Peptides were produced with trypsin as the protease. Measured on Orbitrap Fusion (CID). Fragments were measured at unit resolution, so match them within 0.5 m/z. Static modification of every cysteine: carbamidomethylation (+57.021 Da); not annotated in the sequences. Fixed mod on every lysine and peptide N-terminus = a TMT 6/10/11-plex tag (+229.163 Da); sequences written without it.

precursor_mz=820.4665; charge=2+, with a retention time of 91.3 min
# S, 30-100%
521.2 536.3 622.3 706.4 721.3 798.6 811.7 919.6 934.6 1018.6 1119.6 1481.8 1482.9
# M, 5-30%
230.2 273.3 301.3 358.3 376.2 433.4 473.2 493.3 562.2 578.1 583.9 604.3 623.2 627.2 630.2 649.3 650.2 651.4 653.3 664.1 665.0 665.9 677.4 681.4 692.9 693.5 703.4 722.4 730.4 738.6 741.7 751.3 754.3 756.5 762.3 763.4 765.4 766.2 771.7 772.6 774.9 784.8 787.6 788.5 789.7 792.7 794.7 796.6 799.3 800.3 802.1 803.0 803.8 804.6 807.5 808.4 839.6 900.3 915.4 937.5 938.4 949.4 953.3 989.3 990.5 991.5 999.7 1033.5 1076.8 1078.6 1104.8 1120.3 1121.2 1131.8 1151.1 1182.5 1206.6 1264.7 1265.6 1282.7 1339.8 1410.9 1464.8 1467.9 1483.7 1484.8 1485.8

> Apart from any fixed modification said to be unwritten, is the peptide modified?
No.

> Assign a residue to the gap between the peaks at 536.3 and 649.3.
The gap is 113.0, which matches leucine or isoleucine (L/I), residue mass 113.1.

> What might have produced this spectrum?
AGYTVVNGLCK
How sure: 99%
Runners-up: n/a

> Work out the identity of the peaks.
273.3	a1
301.3	b1
358.3	b2 or y1-H2O
376.2	y1
493.3	a3
521.2	b3
536.3	y2
604.3	b4-H2O
622.3	b4
623.2	b4 isotope
649.3	y3
650.2	y3 isotope
703.4	b5-H2O
706.4	y4
721.3	b5
722.4	b5 isotope
811.7	precursor-H2O^2+
919.6	y6
934.6	b7
991.5	b8
1018.6	y7
1104.8	b9
1119.6	y8
1264.7	b10
1282.7	y9
1339.8	y10

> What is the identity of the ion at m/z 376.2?
Assignment for m/z 376.2: y1, i.e. the last residue (K), charge 1+.

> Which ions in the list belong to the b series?
b1, b3, b4, b5, b7, b8, b9 and b10.

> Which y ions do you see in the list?
y1, y2, y3, y4, y6, y7, y8, y9 and y10.